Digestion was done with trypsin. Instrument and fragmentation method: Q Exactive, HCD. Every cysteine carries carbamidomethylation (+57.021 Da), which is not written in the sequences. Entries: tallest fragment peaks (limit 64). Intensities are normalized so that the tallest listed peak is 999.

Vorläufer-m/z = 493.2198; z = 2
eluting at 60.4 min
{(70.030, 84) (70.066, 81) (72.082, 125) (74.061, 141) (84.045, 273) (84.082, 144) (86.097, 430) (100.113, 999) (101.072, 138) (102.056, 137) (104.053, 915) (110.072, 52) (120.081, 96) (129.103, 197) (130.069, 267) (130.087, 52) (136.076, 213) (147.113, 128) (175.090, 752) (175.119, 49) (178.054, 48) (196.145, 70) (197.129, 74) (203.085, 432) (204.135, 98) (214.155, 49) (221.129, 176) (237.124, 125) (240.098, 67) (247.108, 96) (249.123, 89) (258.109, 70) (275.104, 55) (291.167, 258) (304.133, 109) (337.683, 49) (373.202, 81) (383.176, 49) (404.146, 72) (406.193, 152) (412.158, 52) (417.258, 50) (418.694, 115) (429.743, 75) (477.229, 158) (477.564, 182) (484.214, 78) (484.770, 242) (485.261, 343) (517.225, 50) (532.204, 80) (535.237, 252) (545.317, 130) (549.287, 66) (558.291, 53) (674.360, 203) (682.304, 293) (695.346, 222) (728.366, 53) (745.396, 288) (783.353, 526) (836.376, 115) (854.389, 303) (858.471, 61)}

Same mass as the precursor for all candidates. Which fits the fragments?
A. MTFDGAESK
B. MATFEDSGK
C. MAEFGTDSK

B: MATFEDSGK.

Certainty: 99%
Assignments: [(74.061, "T immonium"), (84.045, "E-H2O immonium"), (84.082, "K-NH3 immonium"), (102.056, "E immonium"), (104.053, "M immonium"), (120.081, "F immonium"), (129.103, "y1-H2O"), (130.087, "y1-NH3"), (147.113, "y1"), (175.090, "a2"), (203.085, "b2"), (204.135, "y2"), (221.129, "internal-TF-CO"), (249.123, "internal-TF"), (291.167, "y3"), (304.133, "b3"), (383.176, "y7-H2O++"), (406.193, "y4"), (418.694, "y8-H2O++"), (484.214, "prec-H2O++"), (517.225, "y5-H2O"), (535.237, "y5"), (682.304, "y6"), (783.353, "y7"), (836.376, "y8-H2O"), (854.389, "y8")]